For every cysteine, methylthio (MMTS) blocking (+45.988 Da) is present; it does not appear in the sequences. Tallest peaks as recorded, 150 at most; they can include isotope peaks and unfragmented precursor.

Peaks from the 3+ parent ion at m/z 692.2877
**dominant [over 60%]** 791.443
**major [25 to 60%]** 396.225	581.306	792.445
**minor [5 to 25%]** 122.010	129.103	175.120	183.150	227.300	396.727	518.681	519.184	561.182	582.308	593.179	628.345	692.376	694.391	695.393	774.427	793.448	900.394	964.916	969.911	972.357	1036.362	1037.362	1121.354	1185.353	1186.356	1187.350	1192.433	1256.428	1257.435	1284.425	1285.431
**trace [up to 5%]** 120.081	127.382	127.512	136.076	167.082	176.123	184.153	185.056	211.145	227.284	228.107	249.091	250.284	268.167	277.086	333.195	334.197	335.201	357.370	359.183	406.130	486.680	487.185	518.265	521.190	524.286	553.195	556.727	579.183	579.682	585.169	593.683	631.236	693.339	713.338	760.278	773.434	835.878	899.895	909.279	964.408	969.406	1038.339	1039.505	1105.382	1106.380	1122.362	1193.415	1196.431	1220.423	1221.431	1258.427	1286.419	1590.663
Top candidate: M(+15.99)EEEDRDDCVPIGSYVR
Est. probability: 99%
Theoretical neutral mass: 2073.8442 Da | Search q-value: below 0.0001 | Precursor neutral mass: 2073.841 Da
What each peak is:
- imm. Y, 136.076
- y1, 175.120
- y1 iso1, 176.123
- PI-CO internal, 183.150
- PI-CO internal iso1, 184.153
- PI internal, 211.145
- a2, 249.091
- PIG internal, 268.167
- b2, 277.086
- y7²⁺, 396.225
- y7²⁺ iso1, 396.727
- b3, 406.130
- PIGSY internal, 518.265
- b8²⁺, 518.681
- b8²⁺ iso1, 519.184
- y4, 524.286
- y5, 581.306
- y5 iso1, 582.308
- b9²⁺, 593.179
- b9²⁺ iso1, 593.683
- y6, 694.391
- y6 iso1, 695.393
- y12²⁺, 713.338
- y7-H2O, 773.434
- y7, 791.443
- y7 iso1, 792.445
- y7 iso2, 793.448
- y15²⁺, 899.895
- y15²⁺ iso1, 900.394
- y16²⁺, 964.408
- b8-CH4SO, 972.357
- b8, 1036.362
- b8 iso1, 1037.362
- y9, 1039.505
- b9-CH4SO, 1121.354
- b9-CH4SO iso1, 1122.362
- b9, 1185.353
- b9 iso1, 1186.356
- b9 iso2, 1187.350
- b10-CH4SO, 1220.423
- b10-CH4SO iso1, 1221.431
- a10, 1256.428
- a10 iso1, 1257.435
- b10, 1284.425
- b10 iso1, 1285.431

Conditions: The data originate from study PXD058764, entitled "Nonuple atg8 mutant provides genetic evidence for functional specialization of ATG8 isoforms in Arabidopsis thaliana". The sample was obtained from Arabidopsis thaliana. Sample conditions: strain: Col-0; material: seedlings, 7-day-old; extract: streptavidin pull-down of biotinylated proteins, on-bead trypsin digest. Proteolytic enzyme: trypsin. These are HCD spectra acquired on Orbitrap Exploris 480.